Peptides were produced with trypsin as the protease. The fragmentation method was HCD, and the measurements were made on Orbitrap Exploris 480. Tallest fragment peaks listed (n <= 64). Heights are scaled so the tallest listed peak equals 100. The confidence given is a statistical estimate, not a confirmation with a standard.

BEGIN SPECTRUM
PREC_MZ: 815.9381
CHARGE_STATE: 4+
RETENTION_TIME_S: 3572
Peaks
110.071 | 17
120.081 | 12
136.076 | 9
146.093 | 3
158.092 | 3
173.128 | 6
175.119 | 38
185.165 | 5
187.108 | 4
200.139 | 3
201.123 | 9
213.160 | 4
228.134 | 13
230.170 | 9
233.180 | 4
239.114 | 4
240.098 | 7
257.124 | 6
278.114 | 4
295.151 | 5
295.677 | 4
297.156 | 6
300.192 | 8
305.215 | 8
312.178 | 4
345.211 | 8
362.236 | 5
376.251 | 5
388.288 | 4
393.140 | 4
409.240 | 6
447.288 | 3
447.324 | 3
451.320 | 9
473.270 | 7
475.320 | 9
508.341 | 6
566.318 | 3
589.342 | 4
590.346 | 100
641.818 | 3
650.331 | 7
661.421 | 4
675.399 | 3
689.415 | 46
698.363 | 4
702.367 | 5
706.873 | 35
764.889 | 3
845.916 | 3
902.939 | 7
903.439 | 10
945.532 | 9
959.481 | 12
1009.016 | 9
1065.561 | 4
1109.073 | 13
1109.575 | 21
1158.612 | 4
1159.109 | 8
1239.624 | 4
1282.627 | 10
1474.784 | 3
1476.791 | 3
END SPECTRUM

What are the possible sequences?
[TMTpro]-GIDVQQVSLVINYDLPTNRENYIHR
Est. probability: 0.99

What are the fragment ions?
590.346 b3, 689.415 b4, 175.119 y1, 706.873 y11^2, 1109.575 y18^2 isotope, 110.071 immonium H, 1109.073 y18^2, 228.134 VQ internal, 959.481 y15^2, 1282.627 y10-NH3, 903.439 y14^2 isotope, 201.123 SL internal, 136.076 immonium Y, 1009.016 y16^2, 475.320 b2, 945.532 b6, 1159.109 y19^2 isotope, 305.215 tag ion, 300.192 VSL internal, 650.331 y10^2, 902.939 y14^2, 257.124 QQ internal, 173.128 SL-CO internal, 362.236 b1, 185.165 LV-CO internal, 295.151 y2-NH3, 702.367 y5, 187.108 VS internal, 1065.561 y17^2, 278.114 NY internal, 393.140 NYD internal, 213.160 LV internal, 1158.612 y19^2, 698.363 y11-NH3^2, 312.178 y2, 661.421 a4, 641.818 y10-NH3^2, 200.139 VQ-CO internal, 158.092 y1-NH3, 845.916 y13^2, 447.324 a2

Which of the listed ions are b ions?
b1, b2, b3, b4 and b6.

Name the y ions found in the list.
y1, y2, y5, y10, y11, y13, y14, y15, y16, y17, y18 and y19.